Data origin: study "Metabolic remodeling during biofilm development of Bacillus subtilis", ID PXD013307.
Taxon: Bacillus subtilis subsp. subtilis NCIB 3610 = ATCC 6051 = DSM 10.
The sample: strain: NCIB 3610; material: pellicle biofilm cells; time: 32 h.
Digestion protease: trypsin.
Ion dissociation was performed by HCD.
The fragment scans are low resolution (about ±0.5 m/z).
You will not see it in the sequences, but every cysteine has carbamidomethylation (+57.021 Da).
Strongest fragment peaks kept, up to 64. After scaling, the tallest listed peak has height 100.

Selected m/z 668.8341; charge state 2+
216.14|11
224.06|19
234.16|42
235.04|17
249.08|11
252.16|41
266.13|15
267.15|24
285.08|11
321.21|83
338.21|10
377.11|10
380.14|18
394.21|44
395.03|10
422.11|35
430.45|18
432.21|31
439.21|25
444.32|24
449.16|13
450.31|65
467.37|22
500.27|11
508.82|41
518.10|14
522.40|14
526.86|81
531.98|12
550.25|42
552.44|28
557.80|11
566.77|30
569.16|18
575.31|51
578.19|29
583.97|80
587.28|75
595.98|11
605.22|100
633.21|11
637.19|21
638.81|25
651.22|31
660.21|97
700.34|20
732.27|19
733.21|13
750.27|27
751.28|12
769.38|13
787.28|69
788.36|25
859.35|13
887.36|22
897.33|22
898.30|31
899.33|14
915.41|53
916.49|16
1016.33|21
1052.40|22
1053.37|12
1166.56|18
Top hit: AVNHQSLHESSK
Chance of being right: 99%
Formula: C55H89N19O20
Theoretical neutral mass: 1335.6531 Da
Matched intensity: 63%
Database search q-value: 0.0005
Protein: Uncharacterized protein YxbC (yxbC, P46327)
Species: Bacillus subtilis
Cleavage: one end was not made by the enzyme
Assignments: y2-18 (216.14) | y2 (234.16) | b3-18 (267.15) | b3 (285.08) | y3 (321.21) | y7^2+ or a4 (394.21) | b4 (422.11) | y4 (450.31) | b9^2+ (508.82) | a5 (522.40) | y9^2+ (526.86) | b5 (550.25) | b10^2+ (552.44) | y5-18 (569.16) | y10^2+ (583.97) | y5 (587.28) | b6 (637.19) | p-18^2+ (660.21) | y6 (700.34) | b7-18 (732.27) | b7 (750.27) | b7 iso1 (751.28) | y7-18 (769.38) | y7 (787.28) | y7 iso1 (788.36) | b8 (887.36) | y8-18 (897.33) | y8 (915.41) | y8 iso1 (916.49) | b9 (1016.33) | y9 (1052.40) | y9 iso1 (1053.37) | y10 (1166.56)